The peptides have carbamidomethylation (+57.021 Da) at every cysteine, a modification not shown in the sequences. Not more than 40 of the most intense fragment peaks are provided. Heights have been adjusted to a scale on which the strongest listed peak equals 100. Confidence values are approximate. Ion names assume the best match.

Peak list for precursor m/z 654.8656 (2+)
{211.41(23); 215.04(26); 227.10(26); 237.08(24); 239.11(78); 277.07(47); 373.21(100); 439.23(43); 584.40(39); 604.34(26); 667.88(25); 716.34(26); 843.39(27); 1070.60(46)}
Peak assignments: y3 (373.21), y9 (1070.60), y10^2 (604.34), b2 (239.11), b3 (439.23), internal PE (227.10)
Assignment: THK[+72.0211]VDLGLPEK (confidence 0.40); something unlisted (confidence 0.60)

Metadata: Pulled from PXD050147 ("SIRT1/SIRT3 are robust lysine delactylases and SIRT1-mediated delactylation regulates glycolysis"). The sample was prepared from Homo sapiens. The sample: strain: HepG2; material: cells; health: hepatoblastoma; genotype: wild type; extract: lysine lactylation peptide enrichment (pan anti-Kla). Enzyme used for proteolysis: trypsin. Tandem mass spectra were obtained on Q Exactive HF by means of HCD fragmentation.